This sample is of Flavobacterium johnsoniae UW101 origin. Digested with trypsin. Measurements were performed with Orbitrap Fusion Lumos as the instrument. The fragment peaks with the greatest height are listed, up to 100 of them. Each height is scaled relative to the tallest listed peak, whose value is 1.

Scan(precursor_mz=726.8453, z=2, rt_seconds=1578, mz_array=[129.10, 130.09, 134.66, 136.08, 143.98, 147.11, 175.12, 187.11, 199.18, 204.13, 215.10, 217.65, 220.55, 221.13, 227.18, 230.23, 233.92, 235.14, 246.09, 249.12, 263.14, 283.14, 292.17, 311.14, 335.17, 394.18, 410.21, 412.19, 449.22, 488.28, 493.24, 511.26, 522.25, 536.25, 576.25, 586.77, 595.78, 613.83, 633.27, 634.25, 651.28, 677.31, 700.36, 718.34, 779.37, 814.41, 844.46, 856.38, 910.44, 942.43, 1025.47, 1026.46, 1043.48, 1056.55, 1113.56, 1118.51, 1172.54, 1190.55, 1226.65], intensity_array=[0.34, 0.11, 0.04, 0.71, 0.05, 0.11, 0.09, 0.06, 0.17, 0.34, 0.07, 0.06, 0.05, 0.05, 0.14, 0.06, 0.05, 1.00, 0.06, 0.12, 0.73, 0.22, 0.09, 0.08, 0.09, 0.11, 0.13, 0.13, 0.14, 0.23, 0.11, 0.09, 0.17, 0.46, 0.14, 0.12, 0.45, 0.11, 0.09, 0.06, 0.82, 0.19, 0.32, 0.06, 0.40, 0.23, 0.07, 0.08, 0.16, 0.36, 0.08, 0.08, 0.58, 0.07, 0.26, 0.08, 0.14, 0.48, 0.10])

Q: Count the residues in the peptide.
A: Peptide length = 12 residues.

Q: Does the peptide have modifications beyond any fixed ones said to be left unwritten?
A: Reportable modification: yes; deamidation on N7.

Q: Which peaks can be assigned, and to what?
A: y1-H2O+ at 129.10, y1-NH3+ at 130.09, imm. Y at 136.08, y1+ at 147.11, y2-NH3+ at 187.11, y2+ at 204.13, FT-CO internal at 221.13, a2+ at 235.14, NM internal at 246.09, FT internal at 249.12, b2+ at 263.14, YF-CO internal at 283.14, YK internal at 292.17, YF internal at 311.14, y3+ at 335.17, YFT-H2O internal at 394.18, b3+ at 410.21, YFT internal at 412.19, y4+ at 449.22, b4-H2O+ at 493.24, y9++ at 522.25, y5+ at 536.25, y10-H2O++ at 586.77, y10++ at 595.78, y6-H2O+ at 633.27, y6-NH3+ at 634.25, y6+ at 651.28, y11++ at 677.31, precursor-NH3++ at 718.34, y7+ at 779.37, y8+ at 942.43, y9-H2O+ at 1025.47, y9-NH3+ at 1026.46, y9+ at 1043.48, b9+ at 1118.51, y10-H2O+ at 1172.54, y10+ at 1190.55

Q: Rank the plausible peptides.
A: VYFTYKN(deam)SNMGK
Chance of being right: 0.98
Other contenders: none in contention

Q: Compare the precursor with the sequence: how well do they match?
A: The m/z should be 726.8450 in theory, so the error is +0.4 ppm.

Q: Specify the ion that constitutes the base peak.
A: The m/z 235.14 peak is a2+, meaning the first 2 residues (VY), charge 1+, minus CO.